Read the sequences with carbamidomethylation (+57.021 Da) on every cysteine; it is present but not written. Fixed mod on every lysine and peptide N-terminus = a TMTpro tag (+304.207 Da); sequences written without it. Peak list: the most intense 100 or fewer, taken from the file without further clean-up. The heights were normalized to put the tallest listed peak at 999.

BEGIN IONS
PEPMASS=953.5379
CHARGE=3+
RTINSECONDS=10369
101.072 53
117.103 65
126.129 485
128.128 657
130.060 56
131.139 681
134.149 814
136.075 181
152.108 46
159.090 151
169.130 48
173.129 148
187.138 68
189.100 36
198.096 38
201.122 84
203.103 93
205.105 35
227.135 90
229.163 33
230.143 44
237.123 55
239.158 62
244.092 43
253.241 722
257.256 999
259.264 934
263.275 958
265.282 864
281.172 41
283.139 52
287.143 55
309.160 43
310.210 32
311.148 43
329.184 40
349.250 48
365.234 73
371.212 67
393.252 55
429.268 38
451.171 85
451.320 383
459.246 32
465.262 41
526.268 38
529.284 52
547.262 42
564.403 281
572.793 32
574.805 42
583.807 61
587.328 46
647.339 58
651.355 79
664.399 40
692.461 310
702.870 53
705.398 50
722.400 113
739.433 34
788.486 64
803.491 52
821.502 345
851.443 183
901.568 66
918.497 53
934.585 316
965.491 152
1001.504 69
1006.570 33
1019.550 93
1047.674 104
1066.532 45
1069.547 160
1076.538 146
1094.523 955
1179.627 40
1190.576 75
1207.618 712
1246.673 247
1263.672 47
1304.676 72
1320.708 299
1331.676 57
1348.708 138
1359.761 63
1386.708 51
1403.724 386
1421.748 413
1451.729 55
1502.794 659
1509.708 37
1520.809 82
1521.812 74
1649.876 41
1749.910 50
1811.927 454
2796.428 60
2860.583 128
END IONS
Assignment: TTGSAENEILTVQYLLEQIK
Conf.: 0.99
Modifications: only the fixed ones | Formula: C115[13C]14H214N26[15N]4O41 | Monoisotopic mass: 2857.5934 Da | Precursor error: -0.5 ppm | Matched intensity: 54% | Cleavages seen: 15 of 19 | Order not shown by the fragments: T1-S4, Q13-Y14
Identified fragments: 101.072 -> Imm-Q | 126.129 -> reporter ion | 128.128 -> reporter ion | 131.139 -> reporter ion | 134.149 -> reporter ion | 136.075 -> Imm-Y | 173.129 -> internal TV-CO | 201.122 -> internal TV | 244.092 -> internal EN | 329.184 -> internal TVQ | 451.320 -> y1 | 564.403 -> y2 | 651.355 -> b4 | 692.461 -> y3 | 722.400 -> b5 | 803.491 -> y4-H2O | 821.502 -> y4 | 851.443 -> b6 | 934.585 -> y5 | 965.491 -> b7 | 1047.674 -> y6 | 1066.532 -> a8 | 1076.538 -> b8-H2O | 1094.523 -> b8 | 1190.576 -> b9-NH3 | 1207.618 -> b9 | 1320.708 -> b10 | 1403.724 -> b11-H2O | 1421.748 -> b11 | 1502.794 -> b12-H2O | 1520.809 -> b12 | 1521.812 -> b12+i | 1811.927 -> b14

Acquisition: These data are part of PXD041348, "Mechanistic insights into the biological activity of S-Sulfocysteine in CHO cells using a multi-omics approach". The origin of the sample is Cricetulus griseus. Sample details: run type: fraction series; strain: CHO-K1 GS; material: cells; extract: tryptic peptides, high pH reversed-phase fraction; fraction: fraction 3. The peptides come from proteins digested with trypsin. MS/MS acquired on timsTOF Pro.